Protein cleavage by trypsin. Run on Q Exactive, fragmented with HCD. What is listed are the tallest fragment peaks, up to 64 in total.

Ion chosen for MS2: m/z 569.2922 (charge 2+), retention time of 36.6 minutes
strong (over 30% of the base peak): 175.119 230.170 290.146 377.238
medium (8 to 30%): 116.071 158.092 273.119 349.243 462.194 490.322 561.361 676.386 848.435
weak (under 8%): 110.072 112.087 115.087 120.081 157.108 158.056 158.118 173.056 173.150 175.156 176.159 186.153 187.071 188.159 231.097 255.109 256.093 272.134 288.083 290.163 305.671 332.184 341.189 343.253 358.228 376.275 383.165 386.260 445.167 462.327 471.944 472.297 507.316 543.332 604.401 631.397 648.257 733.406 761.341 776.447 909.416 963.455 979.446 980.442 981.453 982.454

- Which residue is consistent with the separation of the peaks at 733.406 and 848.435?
  Gap of 115.029 observed, consistent with residue mass 115.027 for asparagine (N) with deamidation.

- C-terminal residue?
  Arginine (R)

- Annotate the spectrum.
  - y1 +R, 175.12
- y2 +D, 290.15
- y4 +GN[Deamidated], 462.19
- y6 +AD, 648.26
- y7 +L, 761.34
- b1 +[TMT6plex]-F, 377.24
- b2 +L, 490.32
- b3 +A, 561.36
- b4 +D, 676.39
- b5 +G, 733.41
- b6 +N[Deamidated], 848.44
- b7 +D, 963.46
- y1-H2O, 157.11
- y1-NH3, 158.09
- y2-H2O, 272.13
- y2-NH3, 273.12
- y4-NH3, 445.17
- a1, 349.24
- a2, 462.33
- DG internal, 173.06
- AD internal, 187.07
- DGN[Deamidated] internal, 288.08
- Imm-R-NH3, 112.09
- Imm-F, 120.08
- tag ion, 230.17

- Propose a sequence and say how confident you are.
  [TMT6plex]-FLADGN[Deamidated]DR (confidence 99%)

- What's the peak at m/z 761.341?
  The peak at m/z 761.341 comes from y7, that is, the last 7 residues (LADGNDR), charge 1+.

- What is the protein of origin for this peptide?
  Protein unc-45 homolog B (Unc45b, Q8CGY6), residues 798 to 805.